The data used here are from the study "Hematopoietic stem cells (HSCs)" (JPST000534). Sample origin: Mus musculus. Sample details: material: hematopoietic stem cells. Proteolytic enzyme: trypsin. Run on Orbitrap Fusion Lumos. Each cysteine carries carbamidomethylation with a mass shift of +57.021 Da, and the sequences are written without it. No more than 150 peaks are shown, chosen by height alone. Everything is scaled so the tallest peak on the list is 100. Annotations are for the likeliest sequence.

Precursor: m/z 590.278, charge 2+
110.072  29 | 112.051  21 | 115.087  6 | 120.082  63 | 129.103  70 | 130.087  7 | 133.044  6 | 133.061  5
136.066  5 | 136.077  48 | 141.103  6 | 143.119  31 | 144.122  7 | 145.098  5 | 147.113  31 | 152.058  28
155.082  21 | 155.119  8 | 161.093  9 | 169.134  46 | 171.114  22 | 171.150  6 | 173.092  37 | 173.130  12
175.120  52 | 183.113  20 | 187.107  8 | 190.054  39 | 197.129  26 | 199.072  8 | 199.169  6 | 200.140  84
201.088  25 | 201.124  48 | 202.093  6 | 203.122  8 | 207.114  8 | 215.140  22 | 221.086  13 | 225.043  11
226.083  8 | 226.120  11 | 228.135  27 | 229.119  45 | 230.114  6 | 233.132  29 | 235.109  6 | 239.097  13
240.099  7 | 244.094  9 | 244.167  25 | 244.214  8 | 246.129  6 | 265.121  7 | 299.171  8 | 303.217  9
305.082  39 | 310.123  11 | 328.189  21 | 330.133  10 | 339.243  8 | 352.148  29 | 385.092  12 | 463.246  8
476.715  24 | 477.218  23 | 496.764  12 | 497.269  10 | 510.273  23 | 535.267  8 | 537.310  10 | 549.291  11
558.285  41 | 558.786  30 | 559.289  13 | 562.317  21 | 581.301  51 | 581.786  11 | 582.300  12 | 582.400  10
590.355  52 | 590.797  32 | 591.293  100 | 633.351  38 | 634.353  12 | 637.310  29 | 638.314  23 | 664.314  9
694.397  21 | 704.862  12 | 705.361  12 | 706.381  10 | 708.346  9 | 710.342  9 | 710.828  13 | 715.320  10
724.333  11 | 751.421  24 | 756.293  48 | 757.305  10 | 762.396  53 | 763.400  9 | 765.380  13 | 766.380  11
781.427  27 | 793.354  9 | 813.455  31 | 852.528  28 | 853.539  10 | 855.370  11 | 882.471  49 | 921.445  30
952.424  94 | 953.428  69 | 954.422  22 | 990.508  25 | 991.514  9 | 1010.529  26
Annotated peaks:
immonium C(cam): 133.044
y1+: 175.120
b1+: 190.054
y2+: 303.217
b2+: 305.082
y3+: 463.246
parent-CH4SO++: 558.285
parent-CH4SO++ 13C: 558.786
parent-CH4SO++ 13C2: 559.289
y4+: 562.317
y5+: 633.351
y5+ 13C: 634.353
y6+: 762.396
y6+ 13C: 763.400
y8+: 990.508
y8+ 13C: 991.514
Sequences that fit: {"[Acetyl]-M[Oxidation]DLEAVCKR": "90%"}
Mods: acetylation on the N-terminus and oxidation on M1
Elemental formula: C47H82N14O17S2
Intensity explained: 16%
Bonds covered: 8 of 8
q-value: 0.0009
From protein: Phosphoacetylglucosamine mutase (Pgm3, Q9CYR6)
Protein's organism: Mus musculus
Measured neutral mass: 1178.541 Da